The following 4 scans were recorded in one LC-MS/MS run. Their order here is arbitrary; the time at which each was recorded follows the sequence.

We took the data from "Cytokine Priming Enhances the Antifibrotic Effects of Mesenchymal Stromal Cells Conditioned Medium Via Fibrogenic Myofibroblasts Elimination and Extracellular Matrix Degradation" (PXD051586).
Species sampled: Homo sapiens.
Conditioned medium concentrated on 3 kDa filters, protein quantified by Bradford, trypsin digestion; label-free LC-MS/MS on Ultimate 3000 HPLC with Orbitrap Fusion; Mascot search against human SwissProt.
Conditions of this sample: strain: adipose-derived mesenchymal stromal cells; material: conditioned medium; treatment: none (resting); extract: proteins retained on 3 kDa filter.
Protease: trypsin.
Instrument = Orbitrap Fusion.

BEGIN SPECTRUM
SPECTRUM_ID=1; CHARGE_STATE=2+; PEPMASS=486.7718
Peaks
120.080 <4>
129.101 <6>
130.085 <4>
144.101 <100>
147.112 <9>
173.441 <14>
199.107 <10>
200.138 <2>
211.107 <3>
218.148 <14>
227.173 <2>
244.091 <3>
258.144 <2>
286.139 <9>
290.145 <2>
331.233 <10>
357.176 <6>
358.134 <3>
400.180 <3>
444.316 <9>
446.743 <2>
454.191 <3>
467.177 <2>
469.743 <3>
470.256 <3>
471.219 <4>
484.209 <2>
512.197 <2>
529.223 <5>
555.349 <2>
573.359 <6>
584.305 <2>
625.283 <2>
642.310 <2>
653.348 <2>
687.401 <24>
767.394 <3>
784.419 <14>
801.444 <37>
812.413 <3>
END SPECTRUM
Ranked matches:
* VGENEIIAK - 0.99
Fragment ions:
a2	129.101
y1-NH3	130.085
y1	147.112
y2-H2O	200.138
y2	218.148
a3	258.144
b3	286.139
y3	331.233
NEI internal	357.176
b4	400.180
y4	444.316
NEII internal	470.256
b5-NH3	512.197
b5	529.223
y5-H2O	555.349
y5	573.359
b6-NH3	625.283
b6	642.310
y6	687.401
Recorded at 46.3 min

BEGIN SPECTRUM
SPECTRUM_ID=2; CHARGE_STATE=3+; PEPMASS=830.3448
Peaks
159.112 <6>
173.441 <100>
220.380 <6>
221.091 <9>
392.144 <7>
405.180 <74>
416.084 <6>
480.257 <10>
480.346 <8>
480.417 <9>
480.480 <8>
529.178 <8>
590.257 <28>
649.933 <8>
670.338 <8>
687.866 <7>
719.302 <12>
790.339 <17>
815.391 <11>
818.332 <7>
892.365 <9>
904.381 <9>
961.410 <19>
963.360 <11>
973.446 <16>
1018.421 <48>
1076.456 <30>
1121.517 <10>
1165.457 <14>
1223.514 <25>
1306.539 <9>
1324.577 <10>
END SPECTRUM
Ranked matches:
* YGFC[+58.0055]PHEALFTM[+15.9949]GGNAEGQPC[+58.0055]K - 0.99
Fragment ions:
b2	221.091
y3	405.180
b4	529.178
y5	590.257
y6	719.302
y7	790.339
y8	904.381
y9	961.410
b8	963.360
y10	1018.421
b9	1076.456
y11	1165.457
b10	1223.514
b11-H2O	1306.539
b11	1324.577
Recorded at 70.3 min

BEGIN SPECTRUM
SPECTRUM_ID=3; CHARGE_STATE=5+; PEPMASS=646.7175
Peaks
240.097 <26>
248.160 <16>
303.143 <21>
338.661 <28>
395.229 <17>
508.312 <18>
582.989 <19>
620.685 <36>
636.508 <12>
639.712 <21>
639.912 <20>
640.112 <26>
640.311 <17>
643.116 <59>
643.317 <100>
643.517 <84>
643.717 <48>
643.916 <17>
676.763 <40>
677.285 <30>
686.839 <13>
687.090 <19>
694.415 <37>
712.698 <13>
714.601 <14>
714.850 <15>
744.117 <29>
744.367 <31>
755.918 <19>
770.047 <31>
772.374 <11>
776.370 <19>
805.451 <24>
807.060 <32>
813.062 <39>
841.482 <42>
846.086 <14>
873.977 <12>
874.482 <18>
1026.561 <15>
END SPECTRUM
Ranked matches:
* QQTQHAVEGDC[+58.0055]DIHVLKQDGQFSVLFTK - 0.99
Fragment ions:
b2-NH3	240.097
y2	248.160
b5-H2O^2+	303.143
b6-H2O^2+	338.661
y3	395.229
y4	508.312
y15^3+	582.989
y16^3+	620.685
prec-H2O^5+	643.116
prec-NH3^5+	643.317
prec-NH3^5+ iso1	643.517
prec-NH3^5+ iso2	643.717
prec-NH3^5+ iso3	643.916
b12-H2O^2+	676.763
y6	694.415
y18^3+	712.698
y13^2+	755.918
y20^3+	770.047
b7-NH3	776.370
y14^2+	805.451
y21^3+	813.062
y7	841.482
y22^3+	846.086
y15^2+	873.977
y15^2+ iso1	874.482
y9	1026.561
Recorded at 69.9 min

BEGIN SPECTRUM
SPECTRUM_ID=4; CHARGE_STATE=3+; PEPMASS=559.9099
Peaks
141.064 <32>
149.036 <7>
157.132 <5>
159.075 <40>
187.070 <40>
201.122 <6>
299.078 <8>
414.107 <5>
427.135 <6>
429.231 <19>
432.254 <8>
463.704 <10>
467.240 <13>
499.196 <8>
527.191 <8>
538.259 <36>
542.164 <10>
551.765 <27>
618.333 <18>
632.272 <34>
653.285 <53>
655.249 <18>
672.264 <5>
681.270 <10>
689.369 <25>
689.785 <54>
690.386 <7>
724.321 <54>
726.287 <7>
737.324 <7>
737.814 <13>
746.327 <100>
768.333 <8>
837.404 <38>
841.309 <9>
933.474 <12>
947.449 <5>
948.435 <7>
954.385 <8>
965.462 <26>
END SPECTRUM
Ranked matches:
* GELDC[+58.0055]HQLADSFRE - 0.99
Fragment ions:
a2	159.075
b2	187.070
C[+58.0055]H internal	299.078
DC[+58.0055]H internal	414.107
C[+58.0055]HQ internal	427.135
LDC[+58.0055]H internal	527.191
y4	538.259
DC[+58.0055]HQ internal	542.164
y9^2+	551.765
y10^2+	632.272
y5	653.285
y11-NH3^2+	681.270
y11^2+	689.785
y6	724.321
y12-H2O^2+	737.324
y12-NH3^2+	737.814
y12^2+	746.327
y7	837.404
b7	841.309
y8-H2O	947.449
y8-NH3	948.435
b8	954.385
y8	965.462
Recorded at 59.5 min